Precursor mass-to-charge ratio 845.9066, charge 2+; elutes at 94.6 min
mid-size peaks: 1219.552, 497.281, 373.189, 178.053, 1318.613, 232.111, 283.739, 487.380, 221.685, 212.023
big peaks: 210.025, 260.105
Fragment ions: 497.281 is y5; 1219.552 is y11; 1318.613 is y12 +V; 260.105 is b2 +C(cam)V; 373.189 is b3 +L; 232.111 is a2
Potential peptides:
- C(cam)VLVYGQMNEPPGAR (confidence 90%)
Modified residues: carbamidomethylation on C1; Monoisotopic mass: 1689.7967 Da; Mass error: +1.2 ppm; Bonds covered: 4 of 14; Observed mass: 1689.799 Da

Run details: Organisms in this study: Leishmania tarentolae and Trypanosoma cruzi cruzi. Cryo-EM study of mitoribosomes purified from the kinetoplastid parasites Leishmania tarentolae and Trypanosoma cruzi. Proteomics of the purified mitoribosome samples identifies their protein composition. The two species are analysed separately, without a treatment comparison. Proteins were proteolysed with trypsin. Tandem mass spectra were obtained on Q Exactive.